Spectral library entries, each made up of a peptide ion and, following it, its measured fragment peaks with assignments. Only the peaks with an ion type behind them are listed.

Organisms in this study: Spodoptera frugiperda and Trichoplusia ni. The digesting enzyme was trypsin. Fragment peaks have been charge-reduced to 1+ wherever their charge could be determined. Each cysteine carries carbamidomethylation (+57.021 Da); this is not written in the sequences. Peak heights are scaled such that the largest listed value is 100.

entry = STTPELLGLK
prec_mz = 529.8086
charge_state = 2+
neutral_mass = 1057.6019
M/Z & RA % & label \\
129.103 & 28.1 & y1-H2O \\
130.087 & 19.9 & y1-NH3 \\
147.113 & 29.5 & y1 \\
161.092 & 13.8 & a2 \\
171.077 & 34.4 & b2-H2O \\
171.113 & 5.1 & internal-LG \\
189.087 & 13.4 & b2 \\
199.108 & 11.6 & internal-TP \\
199.181 & 7.3 & internal-LL-CO \\
227.103 & 22.9 & internal-PE \\
227.175 & 4.4 & internal-LL \\
260.197 & 6.2 & y2 \\
272.124 & 19.5 & b3-H2O \\
284.197 & 6.3 & internal-LLG \\
317.219 & 19.3 & y3 \\
340.186 & 20.4 & internal-PEL \\
430.303 & 16.1 & y4 \\
510.293 & 7.6 & internal-PELLG \\
543.387 & 18.8 & y5 \\
623.379 & 5.4 & internal-PELLGL \\
672.430 & 17.8 & y6 \\
769.483 & 100.0 & y7 \\
852.521 & 9.3 & y8-H2O \\
870.531 & 13.5 & y8 \\
Match confidence: 99%

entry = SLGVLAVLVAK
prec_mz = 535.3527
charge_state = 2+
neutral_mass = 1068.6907
M/Z & RA % & label \\
129.102 & 21.8 & y1-H2O \\
130.086 & 6.7 & y1-NH3 \\
143.117 & 3.6 & internal-LG-CO \\
147.113 & 10.5 & y1 \\
157.097 & 2.7 & internal-GV \\
157.133 & 3.4 & internal-LA-CO \\
171.112 & 4.3 & internal-LG \\
173.128 & 100.0 & a2 \\
183.113 & 3.4 & b2-H2O \\
185.128 & 6.0 & internal-LA \\
185.165 & 3.1 & internal-VL-CO \\
200.139 & 3.7 & y2-H2O \\
201.123 & 43.5 & b2 \\
213.159 & 5.0 & internal-VL \\
218.150 & 8.8 & y2 \\
258.145 & 27.8 & b3 \\
270.180 & 4.9 & internal-LGV \\
284.197 & 15.7 & internal-VLA \\
317.218 & 9.9 & y3 \\
341.218 & 8.6 & internal-GVLA \\
383.265 & 5.3 & internal-LGVL \\
397.282 & 7.7 & internal-LAVL \\
430.304 & 7.3 & y4 \\
529.372 & 5.7 & y5 \\
600.407 & 9.7 & y6 \\
713.490 & 14.7 & y7 \\
869.579 & 17.3 & y9 \\
Match confidence: 99%